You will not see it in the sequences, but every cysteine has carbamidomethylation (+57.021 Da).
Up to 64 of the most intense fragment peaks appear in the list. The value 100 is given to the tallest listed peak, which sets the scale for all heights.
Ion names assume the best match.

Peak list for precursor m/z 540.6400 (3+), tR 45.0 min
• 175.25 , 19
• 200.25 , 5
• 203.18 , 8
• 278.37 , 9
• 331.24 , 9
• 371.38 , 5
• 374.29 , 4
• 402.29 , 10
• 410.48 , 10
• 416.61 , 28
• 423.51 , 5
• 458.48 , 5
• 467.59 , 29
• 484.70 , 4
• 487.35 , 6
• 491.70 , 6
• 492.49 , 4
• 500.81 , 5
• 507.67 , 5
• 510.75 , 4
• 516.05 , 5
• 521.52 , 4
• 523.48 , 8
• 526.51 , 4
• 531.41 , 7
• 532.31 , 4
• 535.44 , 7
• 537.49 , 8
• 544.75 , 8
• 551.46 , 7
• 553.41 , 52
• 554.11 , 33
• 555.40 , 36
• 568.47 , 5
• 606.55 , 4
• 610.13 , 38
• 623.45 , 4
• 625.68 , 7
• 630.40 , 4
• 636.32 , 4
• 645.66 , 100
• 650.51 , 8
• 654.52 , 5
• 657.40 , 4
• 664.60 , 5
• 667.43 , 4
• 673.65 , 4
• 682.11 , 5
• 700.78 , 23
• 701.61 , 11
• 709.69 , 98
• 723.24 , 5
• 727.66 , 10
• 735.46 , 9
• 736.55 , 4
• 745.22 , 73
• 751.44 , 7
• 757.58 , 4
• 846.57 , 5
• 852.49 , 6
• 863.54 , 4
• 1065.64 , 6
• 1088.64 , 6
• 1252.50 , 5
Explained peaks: y1 (175.25) | y3 (371.38) | y4 (458.48) | y5 (555.40) | y5++ (278.37) | y6 (654.52) | y10++ (553.41) | y11++ (610.13) | y12++ (645.66) | y13++ (709.69) | y14++ (745.22) | b2 (203.18) | b3 (331.24) | b4 (402.29) | b10 (1065.64) | y5-H2O (537.49) | y13-H2O++ (700.78) | a4 (374.29) | a5 (487.35) | y10-H2O++ or y10-NH3++ (544.75)
Possible peptides:
1. MAQAIPRTPVPSPVR	confident
Calculated mass: 1618.8977 Da
Matched intensity: 62%
Bonds covered: 10 of 14
Protein: Synapsin-1 (SYN1, A0A6J0TY68)
Position in protein: 416-430
Observed mass: 1618.898 Da
Residues whose order the peaks leave open: P6-P9, P13-V14

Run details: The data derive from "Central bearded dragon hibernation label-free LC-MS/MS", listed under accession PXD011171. Biological source: Pogona vitticeps. Enzyme: trypsin. Measured on Orbitrap Fusion Lumos. Fragment m/z values are accurate only to about 0.5.